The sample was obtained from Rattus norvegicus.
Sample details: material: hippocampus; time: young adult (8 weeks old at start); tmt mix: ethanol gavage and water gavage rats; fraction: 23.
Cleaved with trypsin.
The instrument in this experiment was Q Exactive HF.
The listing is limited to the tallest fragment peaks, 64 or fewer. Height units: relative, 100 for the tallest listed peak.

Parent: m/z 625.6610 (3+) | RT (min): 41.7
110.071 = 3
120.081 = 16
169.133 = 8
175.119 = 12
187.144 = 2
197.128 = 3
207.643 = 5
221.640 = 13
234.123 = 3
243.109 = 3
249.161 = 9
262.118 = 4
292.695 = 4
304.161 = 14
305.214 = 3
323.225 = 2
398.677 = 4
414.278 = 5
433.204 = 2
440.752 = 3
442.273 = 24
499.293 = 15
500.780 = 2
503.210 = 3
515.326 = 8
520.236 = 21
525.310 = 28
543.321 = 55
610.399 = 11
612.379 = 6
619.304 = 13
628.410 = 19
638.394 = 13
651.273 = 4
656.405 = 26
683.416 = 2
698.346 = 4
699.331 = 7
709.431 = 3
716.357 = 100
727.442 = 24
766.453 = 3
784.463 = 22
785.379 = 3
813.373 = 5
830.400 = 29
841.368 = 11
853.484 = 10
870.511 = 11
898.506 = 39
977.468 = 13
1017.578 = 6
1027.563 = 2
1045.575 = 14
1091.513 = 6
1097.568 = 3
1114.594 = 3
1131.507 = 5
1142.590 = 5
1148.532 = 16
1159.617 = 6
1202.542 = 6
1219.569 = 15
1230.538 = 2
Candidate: [TMTpro]-HTLAGNFNPVSEER 0.99
Molecular formula: C75[13C]7H128N22[15N]2O26
Theoretical neutral mass: 1873.9607 Da
Precursor mass error: +0.2 ppm
Share of listed intensity explained: 87%
Backbone bonds with an ion: 13 of 13
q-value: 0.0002
Observed mass: 1873.961 Da
Residues the ladder does not order: none
Assigned peaks: 175.119 y1+ +R, 304.161 y2+ +E, 433.204 y3+ +E, 520.236 y4+ +S, 619.304 y5+ +V, 716.357 y6+ +P, 830.400 y7+ +N, 977.468 y8+ +F, 1091.513 y9+ +N, 1148.532 y10+ +G, 1219.569 y11+ +A, 442.273 b1+ +[TMTpro]-H, 221.640 b1++, 543.321 b2+ +T, 656.405 b3+ +L, 727.442 b4+ +A, 784.463 b5+ +G, 898.506 b6+ +N, 1045.575 b7+ +F, 1159.617 b8+ +N, 503.210 y4-NH3+, 698.346 y6-H2O+, 699.331 y6-NH3+, 813.373 y7-NH3+, 1131.507 y10-NH3+, 1202.542 y11-NH3+, 525.310 b2-H2O+, 638.394 b3-H2O+, 709.431 b4-H2O+, 766.453 b5-H2O+, 440.752 b6-H2O++, 1027.563 b7-H2O+, 1142.590 b8-NH3+, 414.278 a1+, 515.326 a2+, 628.410 a3+, 870.511 a6+, 1017.578 a7+, 169.133 internal PV-CO, 197.128 internal PV, 234.123 internal NF-CO, 243.109 internal AGN, 262.118 internal NF, 110.071 immonium H, 120.081 immonium F, 305.214 tag ion